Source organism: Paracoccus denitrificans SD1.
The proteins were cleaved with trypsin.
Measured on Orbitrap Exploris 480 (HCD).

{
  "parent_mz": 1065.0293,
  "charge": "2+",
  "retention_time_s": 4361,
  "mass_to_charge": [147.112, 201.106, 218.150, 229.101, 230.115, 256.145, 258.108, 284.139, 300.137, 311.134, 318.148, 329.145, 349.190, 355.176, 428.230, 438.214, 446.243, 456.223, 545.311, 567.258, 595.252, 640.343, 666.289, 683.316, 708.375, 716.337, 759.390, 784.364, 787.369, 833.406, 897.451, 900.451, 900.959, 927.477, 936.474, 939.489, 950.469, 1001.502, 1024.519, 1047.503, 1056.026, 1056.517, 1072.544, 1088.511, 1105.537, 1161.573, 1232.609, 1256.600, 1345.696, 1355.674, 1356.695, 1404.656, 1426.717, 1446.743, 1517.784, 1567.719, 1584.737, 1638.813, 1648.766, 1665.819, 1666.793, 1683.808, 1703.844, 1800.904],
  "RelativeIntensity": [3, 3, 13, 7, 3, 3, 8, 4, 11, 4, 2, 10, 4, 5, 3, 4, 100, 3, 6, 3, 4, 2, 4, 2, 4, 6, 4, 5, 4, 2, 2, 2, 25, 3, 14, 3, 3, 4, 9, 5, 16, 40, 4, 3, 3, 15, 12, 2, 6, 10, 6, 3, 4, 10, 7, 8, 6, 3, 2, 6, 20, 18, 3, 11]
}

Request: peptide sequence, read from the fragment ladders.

The precursor's neutral mass is 2128.044 Da, given m/z 1065.0293 and charge 2+.

The y ladder begins at 19.018 (water plus a proton) and is read from the C-terminus:
y1 147.112: +128.094 = K
y2 218.150: +71.038 = A
y3 349.190: +131.040 = M
y4 446.243: +97.053 = P
y5 545.311: +99.068 = V
y6 708.375: +163.064 = Y
y 1024.519: +316.144 = a stretch that the mass alone does not identify
y 1161.573: +137.054 = H
y 1232.609: +71.036 = A
y 1345.696: +113.087 = L/I
y 1446.743: +101.047 = T
y 1517.784: +71.041 = A
y 1703.844: +186.060 = W
y 1800.904: +97.060 = P
Remaining mass between the last y ion and MH+: 328.15 = a stretch that the mass alone does not identify

Reading the b ions from the N-terminus, with a proton (1.007) as the start:
b2 258.108: +257.101 = a gap consistent with A + W, or E + Q
b3 329.145: +71.037 = A
b 683.316: +354.171 = a stretch that the mass alone does not identify
b 784.364: +101.048 = T
b 897.451: +113.087 = L/I
b 1105.537: +208.086 = a gap consistent with A + H
b 1584.737: +479.200 = a stretch that the mass alone does not identify
b 1683.808: +99.071 = V

Result: <gap 257.101>APWATLAH<gap 316.144>YVPMAK, incomplete where a mass is shown. Leu and Ile weigh the same, so both are written L.

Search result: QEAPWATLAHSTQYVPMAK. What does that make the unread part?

257.101 Da is QE, whose residues add up to 257.101.
316.144 Da is STQ, whose residues add up to 316.138.
Whole peptide: calculated 2128.041 Da, measured 2128.044.

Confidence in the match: 0.99
Peak labels: y1 147.112, PM-CO internal 201.106, y2 218.150, PM internal 229.101, a2 230.115, PW-CO internal 256.145, b2 258.108, PW internal 284.139, PMA internal 300.137, b3-H2O 311.134, b3 329.145, y3 349.190, APW internal 355.176, y4-H2O 428.230, y4 446.243, PWAT internal 456.223, y5 545.311, b5-NH3 595.252, PWATLA internal 640.343, b6-NH3 666.289, b6 683.316, y6 708.375, y14^2 759.390, b7 784.364, b15-H2O^2 833.406, b8 897.451, y16^2 900.959, y17-H2O^2 927.477, y17^2 936.474, b9-H2O 950.469, y9 1024.519, precursor-H2O^2 1056.026, precursor-NH3^2 1056.517, b10-NH3 1088.511, b10 1105.537, y10 1161.573, y11 1232.609, y12 1345.696, b13-NH3 1404.656, y13 1446.743, y14 1517.784, b14-NH3 1567.719, b14 1584.737, b15-H2O 1665.819, b15-NH3 1666.793, b15 1683.808, y15 1703.844, y16 1800.904